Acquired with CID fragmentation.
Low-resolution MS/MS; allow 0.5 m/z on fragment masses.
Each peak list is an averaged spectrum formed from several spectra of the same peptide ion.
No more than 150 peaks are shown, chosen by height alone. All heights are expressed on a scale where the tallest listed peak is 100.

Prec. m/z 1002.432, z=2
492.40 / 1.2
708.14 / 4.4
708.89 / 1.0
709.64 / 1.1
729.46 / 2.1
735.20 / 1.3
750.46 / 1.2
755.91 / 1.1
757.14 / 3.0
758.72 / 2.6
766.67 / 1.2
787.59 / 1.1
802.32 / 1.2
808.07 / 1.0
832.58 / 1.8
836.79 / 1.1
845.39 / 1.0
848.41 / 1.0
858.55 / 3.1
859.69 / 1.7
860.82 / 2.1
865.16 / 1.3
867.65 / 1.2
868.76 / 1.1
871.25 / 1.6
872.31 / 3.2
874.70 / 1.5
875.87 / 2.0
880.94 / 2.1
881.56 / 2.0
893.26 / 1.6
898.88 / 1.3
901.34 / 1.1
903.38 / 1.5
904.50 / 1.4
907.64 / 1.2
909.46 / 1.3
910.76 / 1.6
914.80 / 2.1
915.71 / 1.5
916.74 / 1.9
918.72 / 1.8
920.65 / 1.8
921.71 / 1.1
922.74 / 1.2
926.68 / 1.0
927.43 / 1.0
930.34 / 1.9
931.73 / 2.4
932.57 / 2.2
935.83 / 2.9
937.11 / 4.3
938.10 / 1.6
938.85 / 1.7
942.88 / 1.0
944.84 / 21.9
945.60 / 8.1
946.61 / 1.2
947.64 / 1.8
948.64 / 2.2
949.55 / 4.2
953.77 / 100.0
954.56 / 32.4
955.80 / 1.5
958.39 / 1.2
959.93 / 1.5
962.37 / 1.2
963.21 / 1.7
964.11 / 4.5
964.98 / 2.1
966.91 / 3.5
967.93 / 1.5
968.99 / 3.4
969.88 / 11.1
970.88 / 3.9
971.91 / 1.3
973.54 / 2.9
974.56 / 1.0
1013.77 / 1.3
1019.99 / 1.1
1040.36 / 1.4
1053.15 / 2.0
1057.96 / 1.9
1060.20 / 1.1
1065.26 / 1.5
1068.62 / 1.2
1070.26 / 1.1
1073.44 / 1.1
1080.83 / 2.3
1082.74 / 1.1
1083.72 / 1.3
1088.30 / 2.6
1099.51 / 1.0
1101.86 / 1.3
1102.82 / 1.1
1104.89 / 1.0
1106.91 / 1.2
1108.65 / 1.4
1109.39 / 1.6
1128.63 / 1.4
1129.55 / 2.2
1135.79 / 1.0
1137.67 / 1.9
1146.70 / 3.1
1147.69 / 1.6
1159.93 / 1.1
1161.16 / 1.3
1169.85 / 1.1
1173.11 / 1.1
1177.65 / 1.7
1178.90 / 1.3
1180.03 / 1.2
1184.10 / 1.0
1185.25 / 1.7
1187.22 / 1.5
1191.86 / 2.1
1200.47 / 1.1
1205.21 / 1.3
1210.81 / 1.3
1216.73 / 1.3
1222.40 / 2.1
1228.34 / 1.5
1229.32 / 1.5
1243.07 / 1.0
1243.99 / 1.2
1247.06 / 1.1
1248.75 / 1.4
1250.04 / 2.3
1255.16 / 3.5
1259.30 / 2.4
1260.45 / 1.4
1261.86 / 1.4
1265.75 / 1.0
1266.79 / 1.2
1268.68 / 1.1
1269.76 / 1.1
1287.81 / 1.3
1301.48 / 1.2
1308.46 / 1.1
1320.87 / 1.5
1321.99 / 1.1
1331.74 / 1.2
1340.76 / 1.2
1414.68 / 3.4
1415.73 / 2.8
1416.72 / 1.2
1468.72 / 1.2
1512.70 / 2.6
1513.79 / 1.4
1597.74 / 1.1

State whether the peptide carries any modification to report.
Yes, namely phosphorylation on S7.

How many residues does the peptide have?
15 residues in total.

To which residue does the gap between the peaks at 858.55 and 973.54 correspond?
The spacing comes out at 114.99. That corresponds to aspartate (D), residue mass 115.03.

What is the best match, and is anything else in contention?
WGFTPFS(+79.97)KDEYQQYK, probability 95%

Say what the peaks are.
m/z 729.46: y5
m/z 858.55: y6 +E
m/z 973.54: y7 +D
m/z 1512.70: y11
m/z 757.14: y11 2+
m/z 1146.70: b9
m/z 1414.68: y11-H3PO4
m/z 708.14: y11-H3PO4 2+
m/z 1129.55: b9-NH3
m/z 953.77: p-H3PO4 2+
m/z 859.69: y6 M+1
m/z 974.56: y7 M+1
m/z 1147.69: b9 M+1
m/z 1513.79: y11 M+1

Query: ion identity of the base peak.
m/z 953.77 is identified as p-H3PO4 2+, representing the whole peptide after loss of phosphoric acid.

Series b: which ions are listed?
b9.